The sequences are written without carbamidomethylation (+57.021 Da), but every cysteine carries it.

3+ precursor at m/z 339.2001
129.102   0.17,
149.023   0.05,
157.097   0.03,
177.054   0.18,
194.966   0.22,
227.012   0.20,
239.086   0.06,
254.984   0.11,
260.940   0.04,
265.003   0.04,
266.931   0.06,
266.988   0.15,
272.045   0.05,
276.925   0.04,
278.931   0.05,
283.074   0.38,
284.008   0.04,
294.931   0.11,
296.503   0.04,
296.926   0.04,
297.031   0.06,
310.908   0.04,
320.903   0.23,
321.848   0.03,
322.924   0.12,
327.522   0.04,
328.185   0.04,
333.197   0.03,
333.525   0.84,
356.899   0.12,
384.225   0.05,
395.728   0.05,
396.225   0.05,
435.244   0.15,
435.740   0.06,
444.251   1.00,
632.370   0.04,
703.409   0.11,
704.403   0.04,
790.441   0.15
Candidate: KPSATQQKK - 98%
PTMs: none; Calculated mass: 1014.5822 Da; Error: -3.7 ppm; Share of listed intensity explained: 51%; Bonds covered: 5 of 8; Protein: Ubiquitin-conjugating enzyme E2 E3 (UBE2E3, Q969T4); Protein positions: 39-47; Organism: Homo sapiens; Precursor neutral mass: 1014.578 Da; Order not shown by the fragments: T5-K8
Ions assigned:
129.102   0.17 [y1-H2O],
149.023   0.05 [unassigned],
157.097   0.03 [b3²⁺],
177.054   0.18 [unassigned],
194.966   0.22 [unassigned],
227.012   0.20 [unassigned],
239.086   0.06 [unassigned],
254.984   0.11 [unassigned],
260.940   0.04 [unassigned],
265.003   0.04 [unassigned],
266.931   0.06 [unassigned],
266.988   0.15 [unassigned],
272.045   0.05 [unassigned],
276.925   0.04 [unassigned],
278.931   0.05 [unassigned],
283.074   0.38 [unassigned],
284.008   0.04 [unassigned],
294.931   0.11 [unassigned],
296.503   0.04 [y8³⁺],
296.926   0.04 [unassigned],
297.031   0.06 [unassigned],
310.908   0.04 [unassigned],
320.903   0.23 [unassigned],
321.848   0.03 [unassigned],
322.924   0.12 [unassigned],
327.522   0.04 [unassigned],
328.185   0.04 [unassigned],
333.197   0.03 [precursor-H2O³⁺],
333.525   0.84 [precursor-NH3³⁺],
356.899   0.12 [unassigned],
384.225   0.05 [b4],
395.728   0.05 [y7²⁺],
396.225   0.05 [unassigned],
435.244   0.15 [b8²⁺],
435.740   0.06 [y8-NH3²⁺],
444.251   1.00 [y8²⁺],
632.370   0.04 [y5],
703.409   0.11 [y6],
704.403   0.04 [unassigned],
790.441   0.15 [y7]

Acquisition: Material from Homo sapiens was analysed. Digest: trypsin. How were the ions fragmented? By HCD.